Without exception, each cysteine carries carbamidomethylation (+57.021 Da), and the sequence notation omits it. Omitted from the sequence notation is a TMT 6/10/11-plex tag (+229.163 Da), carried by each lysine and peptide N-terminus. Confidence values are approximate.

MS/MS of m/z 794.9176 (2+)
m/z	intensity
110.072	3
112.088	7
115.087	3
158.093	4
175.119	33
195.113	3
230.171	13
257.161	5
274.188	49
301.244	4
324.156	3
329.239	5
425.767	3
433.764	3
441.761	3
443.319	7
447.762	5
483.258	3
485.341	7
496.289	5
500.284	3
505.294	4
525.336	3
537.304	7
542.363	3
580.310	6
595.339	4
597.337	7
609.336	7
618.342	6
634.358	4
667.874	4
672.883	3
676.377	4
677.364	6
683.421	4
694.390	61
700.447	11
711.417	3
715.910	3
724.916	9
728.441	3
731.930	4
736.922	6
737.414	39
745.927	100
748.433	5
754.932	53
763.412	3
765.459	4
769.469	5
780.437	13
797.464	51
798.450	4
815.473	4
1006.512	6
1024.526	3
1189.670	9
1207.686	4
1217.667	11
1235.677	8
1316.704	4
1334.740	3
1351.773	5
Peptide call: VRGWS(ph)PPPEVR
Probability correct: 99%
Precursor mass error: +5.1 ppm | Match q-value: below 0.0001 | Precursor neutral mass: 1587.821 Da | Order taken from the database: P8-E9
Ion assignments:
110.072	3	?
112.088	7	imm(R-NH3)
115.087	3	?
158.093	4	y1-NH3
175.119	33	y1
195.113	3	internal PP
230.171	13	tag ion
257.161	5	y2-NH3
274.188	49	y2
301.244	4	a1
324.156	3	internal PPE
329.239	5	b1
425.767	3	?
433.764	3	?
441.761	3	?
443.319	7	?
447.762	5	b6-H3PO4^2
483.258	3	y4-NH3
485.341	7	b2
496.289	5	b7-H3PO4^2
500.284	3	y4
505.294	4	?
525.336	3	b3-NH3
537.304	7	?
542.363	3	b3
580.310	6	y5-NH3
595.339	4	?
597.337	7	y5
609.336	7	b9-H3PO4^2
618.342	6	?
634.358	4	?
667.874	4	?
672.883	3	?
676.377	4	y6-H2O
677.364	6	y6-NH3
683.421	4	?
694.390	61	y6
700.447	11	a4
711.417	3	b4-NH3
715.910	3	?
724.916	9	?
728.441	3	b4
731.930	4	?
736.922	6	?
737.414	39	?
745.927	100	p-H3PO4^2
748.433	5	?
754.932	53	?
763.412	3	y7-H3PO4
765.459	4	?
769.469	5	?
780.437	13	?
797.464	51	b5-H3PO4
798.450	4	?
815.473	4	?
1006.512	6	y9-H3PO4
1024.526	3	?
1189.670	9	?
1207.686	4	?
1217.667	11	b9-H3PO4
1235.677	8	?
1316.704	4	?
1334.740	3	?
1351.773	5	?

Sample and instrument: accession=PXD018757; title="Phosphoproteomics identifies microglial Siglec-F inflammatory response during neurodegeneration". Origin (species): Mus musculus. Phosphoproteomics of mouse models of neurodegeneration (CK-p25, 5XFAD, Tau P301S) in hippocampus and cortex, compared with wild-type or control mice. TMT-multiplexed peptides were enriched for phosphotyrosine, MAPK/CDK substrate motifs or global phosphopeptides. Experimental condition: method: TMT labelled, phosphopeptide enrichment, LC-MS/MS. Proteins were digested with trypsin. How were the ions fragmented? By HCD.